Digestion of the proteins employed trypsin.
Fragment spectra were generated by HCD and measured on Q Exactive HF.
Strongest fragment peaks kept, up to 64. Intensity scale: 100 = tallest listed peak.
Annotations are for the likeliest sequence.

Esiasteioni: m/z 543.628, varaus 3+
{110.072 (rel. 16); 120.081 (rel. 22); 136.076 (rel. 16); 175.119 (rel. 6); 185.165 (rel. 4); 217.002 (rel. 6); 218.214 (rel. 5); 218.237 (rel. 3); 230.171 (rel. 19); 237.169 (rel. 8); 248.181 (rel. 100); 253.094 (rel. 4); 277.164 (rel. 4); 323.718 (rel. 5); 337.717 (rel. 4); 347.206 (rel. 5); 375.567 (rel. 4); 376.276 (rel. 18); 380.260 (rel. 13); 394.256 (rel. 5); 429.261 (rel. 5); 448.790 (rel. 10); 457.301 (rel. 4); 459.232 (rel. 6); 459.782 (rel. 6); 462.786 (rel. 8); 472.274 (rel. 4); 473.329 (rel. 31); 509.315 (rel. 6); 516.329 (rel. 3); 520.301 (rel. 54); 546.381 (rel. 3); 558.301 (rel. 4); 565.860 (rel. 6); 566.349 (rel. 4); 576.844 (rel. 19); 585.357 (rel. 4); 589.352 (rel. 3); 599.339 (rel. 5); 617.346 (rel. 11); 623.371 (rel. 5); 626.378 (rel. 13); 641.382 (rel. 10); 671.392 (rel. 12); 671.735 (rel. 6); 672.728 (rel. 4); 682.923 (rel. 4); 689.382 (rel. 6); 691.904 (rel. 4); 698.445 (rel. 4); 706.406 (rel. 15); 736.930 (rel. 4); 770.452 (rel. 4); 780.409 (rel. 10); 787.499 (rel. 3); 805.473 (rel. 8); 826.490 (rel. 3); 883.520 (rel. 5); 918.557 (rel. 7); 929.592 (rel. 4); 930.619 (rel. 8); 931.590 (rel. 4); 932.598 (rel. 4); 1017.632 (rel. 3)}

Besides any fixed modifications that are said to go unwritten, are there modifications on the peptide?
Yes, it carries a TMT 6/10/11-plex tag on the N-terminus and a TMT 6/10/11-plex tag on K10.

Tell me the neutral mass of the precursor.
1627.862 Da, found by subtracting 1.00728 from the m/z and multiplying the difference by 3.

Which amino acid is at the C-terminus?
Lysine (K).

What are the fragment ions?
376.276 = y_1, 473.329 = y_2, 237.169 = y_2^2, 617.346 = b_4, 780.409 = b_5, 599.339 = b_4-18, 589.352 = a_4, 120.081 = immonium F, 136.076 = immonium Y, 230.171 = intact tag

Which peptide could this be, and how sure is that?
[TMT6plex]-AQSTYFNDPK[TMT6plex], 98%

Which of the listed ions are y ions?
y1 and y2.

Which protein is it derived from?
Proprotein convertase subtilisin/kexin type 5 (Pcsk5, P41413), residues 123 to 132.

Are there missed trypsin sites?
Zero.